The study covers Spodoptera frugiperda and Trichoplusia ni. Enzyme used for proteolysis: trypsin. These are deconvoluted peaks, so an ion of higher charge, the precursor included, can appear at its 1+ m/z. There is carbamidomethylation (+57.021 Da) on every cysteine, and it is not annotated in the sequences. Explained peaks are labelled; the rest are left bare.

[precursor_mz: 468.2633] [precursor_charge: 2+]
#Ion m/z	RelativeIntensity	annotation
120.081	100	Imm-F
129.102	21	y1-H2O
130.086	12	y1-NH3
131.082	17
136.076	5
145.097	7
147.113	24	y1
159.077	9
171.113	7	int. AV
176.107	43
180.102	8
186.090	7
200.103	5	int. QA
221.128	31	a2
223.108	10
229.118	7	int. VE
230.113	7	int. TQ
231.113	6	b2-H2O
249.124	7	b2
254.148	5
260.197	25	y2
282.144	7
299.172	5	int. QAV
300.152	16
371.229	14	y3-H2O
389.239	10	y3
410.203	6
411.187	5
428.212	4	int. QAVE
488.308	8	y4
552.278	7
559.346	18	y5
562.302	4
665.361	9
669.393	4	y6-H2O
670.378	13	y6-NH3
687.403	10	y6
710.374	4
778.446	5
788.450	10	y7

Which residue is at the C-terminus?
Lysine, written K.

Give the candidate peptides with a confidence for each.
* FTQAVELK (confidence 0.99)

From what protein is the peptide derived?
Prohibitin (LOC118273084, A0A2H1WLF0, Spodoptera frugiperda), residues 179 to 186 (other genes whose proteins hold it: 1).

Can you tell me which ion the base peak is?
m/z 120.081 is labelled Imm-F, which refers to the immonium ion of phenylalanine.